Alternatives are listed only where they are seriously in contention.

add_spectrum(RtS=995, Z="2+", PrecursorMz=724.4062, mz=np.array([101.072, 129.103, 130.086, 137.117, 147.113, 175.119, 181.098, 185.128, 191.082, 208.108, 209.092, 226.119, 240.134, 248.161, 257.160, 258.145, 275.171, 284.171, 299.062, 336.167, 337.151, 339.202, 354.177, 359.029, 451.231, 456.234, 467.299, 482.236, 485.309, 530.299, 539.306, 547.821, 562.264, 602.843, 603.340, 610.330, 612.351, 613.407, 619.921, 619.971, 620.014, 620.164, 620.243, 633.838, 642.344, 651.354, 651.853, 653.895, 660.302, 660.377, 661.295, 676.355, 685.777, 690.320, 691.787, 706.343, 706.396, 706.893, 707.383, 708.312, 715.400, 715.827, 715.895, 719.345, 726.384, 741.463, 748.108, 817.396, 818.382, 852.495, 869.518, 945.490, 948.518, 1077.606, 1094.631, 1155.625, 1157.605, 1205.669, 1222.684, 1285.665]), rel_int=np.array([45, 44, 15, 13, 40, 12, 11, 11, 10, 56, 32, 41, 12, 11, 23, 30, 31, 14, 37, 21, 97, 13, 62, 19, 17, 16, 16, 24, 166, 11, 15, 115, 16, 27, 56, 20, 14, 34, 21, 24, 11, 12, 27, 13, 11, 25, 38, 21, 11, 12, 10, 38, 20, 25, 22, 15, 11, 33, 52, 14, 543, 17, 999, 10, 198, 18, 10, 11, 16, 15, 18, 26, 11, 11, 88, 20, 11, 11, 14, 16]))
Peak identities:
  715.895 p-NH3^2
  715.400 p-H2O^2
  485.309 y4
  547.821 y9^2
  337.151 b3-NH3
  1094.631 y9
  354.177 b3
  208.108 b2-H2O
  603.340 y10-NH3^2
  707.383 internal PQQQKP
  101.072 a1
  129.103 y1-H2O
  226.119 b2
  147.113 y1
  651.853 b11^2 M+1
  613.407 y5
  209.092 b2-NH3
  275.171 y2
  258.145 y2-NH3
  945.490 b8-H2O
  690.320 b6-NH3
  651.354 b11^2
  482.236 internal QPQQ
  257.160 y2-H2O
  336.167 b3-H2O
  1155.625 b10-H2O
  610.330 internal PQQQK
  741.463 y6
  869.518 y7
  451.231 b4
  562.264 b5-NH3
  818.382 b7-NH3
  467.299 y4-H2O
  539.306 y9-NH3^2
  130.086 y1-NH3
  852.495 y7-NH3
  1222.684 y10
  339.202 internal PLQ
  660.377 y11^2
  817.396 b7-H2O
  642.344 b11-H2O^2
  1077.606 y9-NH3
  1205.669 y10-NH3
Proposed peptides: {"QPQPQQQKPLQK": "confident"}
Mods: none
Chemical formula: C63H106N20O19
Error: +2.4 ppm
Cleavages seen: 10 of 11
Protein: 5' nucleotidase B, isoform E (Nt5b, Q9VWV4)
Position in protein: 11-22
Precursor neutral mass: 1446.798 Da

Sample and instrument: The sample material stems from Drosophila melanogaster. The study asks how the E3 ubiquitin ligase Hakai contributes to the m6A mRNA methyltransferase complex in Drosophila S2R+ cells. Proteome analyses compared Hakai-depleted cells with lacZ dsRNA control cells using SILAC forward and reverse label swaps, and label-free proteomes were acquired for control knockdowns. The sample: strain: S2R+; material: cells; silac mix: Hakai knockdown (heavy) vs lacZ control knockdown (light), forward. Digestion of the proteins employed trypsin. Mass spectrometer Q Exactive Plus, fragmentation HCD.